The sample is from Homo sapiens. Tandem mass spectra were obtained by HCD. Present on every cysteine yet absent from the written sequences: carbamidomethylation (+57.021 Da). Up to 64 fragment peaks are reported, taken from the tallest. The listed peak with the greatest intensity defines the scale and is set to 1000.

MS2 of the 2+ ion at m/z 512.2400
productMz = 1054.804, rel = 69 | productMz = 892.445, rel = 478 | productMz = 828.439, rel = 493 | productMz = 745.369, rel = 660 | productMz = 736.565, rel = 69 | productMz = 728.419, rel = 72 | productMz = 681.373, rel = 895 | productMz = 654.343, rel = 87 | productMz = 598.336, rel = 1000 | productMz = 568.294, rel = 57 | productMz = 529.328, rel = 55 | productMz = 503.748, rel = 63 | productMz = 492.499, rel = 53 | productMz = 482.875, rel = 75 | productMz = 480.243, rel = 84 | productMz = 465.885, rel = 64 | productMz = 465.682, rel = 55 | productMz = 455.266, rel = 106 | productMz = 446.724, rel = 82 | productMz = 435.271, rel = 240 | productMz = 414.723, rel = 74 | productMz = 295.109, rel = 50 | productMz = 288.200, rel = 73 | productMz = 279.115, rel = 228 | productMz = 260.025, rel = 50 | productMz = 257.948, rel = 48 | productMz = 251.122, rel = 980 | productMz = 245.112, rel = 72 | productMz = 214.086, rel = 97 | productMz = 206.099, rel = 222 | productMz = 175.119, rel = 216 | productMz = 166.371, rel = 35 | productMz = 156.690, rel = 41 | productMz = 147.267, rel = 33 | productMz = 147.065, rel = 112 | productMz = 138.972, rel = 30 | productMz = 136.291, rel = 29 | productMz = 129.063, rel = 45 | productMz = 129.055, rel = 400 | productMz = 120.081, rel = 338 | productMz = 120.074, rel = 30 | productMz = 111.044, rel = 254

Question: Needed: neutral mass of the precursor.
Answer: From (m/z − 1.00728) × 2 we get 1022.465 Da.

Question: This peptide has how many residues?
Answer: Length: 7 residues.

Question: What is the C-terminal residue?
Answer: R, arginine.

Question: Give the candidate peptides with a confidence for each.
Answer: MFM[Oxidation]YFLR
Assignment confidence: near certain
Runners-up: none

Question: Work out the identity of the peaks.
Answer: [(175.119, "y1"), (288.200, "y2"), (435.271, "y3"), (598.336, "y4"), (745.369, "y5"), (892.445, "y6"), (446.724, "y6^2"), (279.115, "b2"), (681.373, "y5-CH4SO"), (828.439, "y6-CH4SO"), (414.723, "y6-CH4SO^2"), (251.122, "a2"), (480.243, "prec-CH4SO^2"), (295.109, "FM[Oxidation] internal"), (120.081, "immonium F")]

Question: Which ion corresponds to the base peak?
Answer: That peak, m/z 598.336, is y4: the last 4 residues (YFLR), charge 1+.

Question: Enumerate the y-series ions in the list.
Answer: y1, y2, y3, y4, y5 and y6.

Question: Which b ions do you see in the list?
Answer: b2.

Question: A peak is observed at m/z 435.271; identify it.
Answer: The peak at m/z 435.271 belongs to y3, i.e. the last 3 residues (FLR), charge 1+.